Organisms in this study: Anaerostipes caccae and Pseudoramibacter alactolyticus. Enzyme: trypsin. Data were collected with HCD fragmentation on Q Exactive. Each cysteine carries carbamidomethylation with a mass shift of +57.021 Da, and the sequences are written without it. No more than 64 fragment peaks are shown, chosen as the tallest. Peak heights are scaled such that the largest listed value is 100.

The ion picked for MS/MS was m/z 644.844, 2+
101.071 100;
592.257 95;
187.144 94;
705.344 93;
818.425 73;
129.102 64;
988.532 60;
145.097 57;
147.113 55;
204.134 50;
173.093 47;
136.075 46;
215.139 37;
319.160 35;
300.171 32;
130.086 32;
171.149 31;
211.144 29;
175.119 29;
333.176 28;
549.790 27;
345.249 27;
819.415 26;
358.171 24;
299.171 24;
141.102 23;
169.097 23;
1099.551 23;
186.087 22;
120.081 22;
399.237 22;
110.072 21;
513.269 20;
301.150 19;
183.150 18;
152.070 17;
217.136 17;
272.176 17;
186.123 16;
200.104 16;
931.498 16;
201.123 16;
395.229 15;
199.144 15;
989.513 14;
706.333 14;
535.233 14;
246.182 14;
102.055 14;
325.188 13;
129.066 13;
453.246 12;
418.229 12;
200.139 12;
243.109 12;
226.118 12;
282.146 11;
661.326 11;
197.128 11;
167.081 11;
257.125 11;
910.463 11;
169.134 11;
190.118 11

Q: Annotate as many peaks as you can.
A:
y1: 147.113
y3: 333.176
y5: 535.233
y6: 592.257
y7: 705.344
y8: 818.425
y10: 988.532
b2: 173.093
b3: 301.150
b4: 358.171
y1-H2O: 129.102
y1-NH3: 130.086
y11-NH3: 1099.551
y11-H2O^2: 549.790
b5-H2O: 453.246
a2: 145.097
internal AQG: 257.125
internal QGL: 299.171
immonium Q: 101.071
immonium E: 102.055

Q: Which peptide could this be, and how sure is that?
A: TAQGLILGSDGEK, probability 0.98